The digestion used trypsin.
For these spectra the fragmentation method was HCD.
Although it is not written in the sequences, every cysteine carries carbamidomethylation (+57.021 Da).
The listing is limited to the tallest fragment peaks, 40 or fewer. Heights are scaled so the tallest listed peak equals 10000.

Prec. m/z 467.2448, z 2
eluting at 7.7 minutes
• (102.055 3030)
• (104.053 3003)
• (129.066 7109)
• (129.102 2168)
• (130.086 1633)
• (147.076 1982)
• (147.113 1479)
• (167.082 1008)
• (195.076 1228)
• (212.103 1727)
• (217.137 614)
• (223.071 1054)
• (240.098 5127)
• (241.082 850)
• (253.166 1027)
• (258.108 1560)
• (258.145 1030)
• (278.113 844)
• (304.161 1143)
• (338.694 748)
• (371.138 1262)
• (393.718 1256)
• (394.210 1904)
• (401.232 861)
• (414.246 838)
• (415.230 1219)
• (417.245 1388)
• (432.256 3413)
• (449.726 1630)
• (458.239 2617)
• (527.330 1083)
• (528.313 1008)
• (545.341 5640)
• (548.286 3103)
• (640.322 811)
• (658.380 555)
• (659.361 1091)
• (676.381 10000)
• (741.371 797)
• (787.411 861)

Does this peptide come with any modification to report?
Negative.

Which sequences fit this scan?
EQMLREK [confident]

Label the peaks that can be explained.
y5+ 676.381, y4+ 545.341, b2-H2O+ 240.098, y3+ 432.256, a1+ 102.055, imm M 104.053, parent-H2O++ 458.239, y1-H2O+ 129.102, y6-NH3++ 394.210, y1-NH3+ 130.086, b2+ 258.108, y1+ 147.113, b3-H2O+ 371.138, y6-H2O++ 393.718, y3-NH3+ 415.230, y5-NH3+ 659.361, y4-H2O+ 527.330, y2-H2O+ 258.145, y4-NH3+ 528.313, MLR internal 401.232, y6-NH3+ 787.411, b2-NH3+ 241.082, y3-H2O+ 414.246, b5-H2O+ 640.322, y5++ 338.694

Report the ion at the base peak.
m/z 676.381 = y5+; the last 5 residues (MLREK), charge 1+.